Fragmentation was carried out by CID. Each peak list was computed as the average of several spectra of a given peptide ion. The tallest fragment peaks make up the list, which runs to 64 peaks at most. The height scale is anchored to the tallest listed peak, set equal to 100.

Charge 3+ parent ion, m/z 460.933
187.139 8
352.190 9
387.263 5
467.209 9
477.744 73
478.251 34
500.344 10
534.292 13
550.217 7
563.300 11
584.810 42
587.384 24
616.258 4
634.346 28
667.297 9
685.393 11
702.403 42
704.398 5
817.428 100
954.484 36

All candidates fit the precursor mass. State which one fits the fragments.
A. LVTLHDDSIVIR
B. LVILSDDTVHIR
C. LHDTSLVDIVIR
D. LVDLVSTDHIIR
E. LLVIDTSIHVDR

Best fit: A
b and y ions with a match: 10 for A, 2 for B, 4 for C, 2 for D and 1 for E.

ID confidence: high, 99%
Annotated peaks:
- 387.263: y3 +VIR
- 500.344: y4 +I
- 587.384: y5 +S
- 702.403: y6 +D
- 817.428: y7 +D
- 954.484: y8 +H
- 477.744: y8(2+)
- 534.292: y9(2+) +L
- 584.810: y10(2+) +T
- 634.346: y11(2+) +V
- 685.393: y6-17
- 352.190: int. TLH
- 478.251: y8(2+) isotope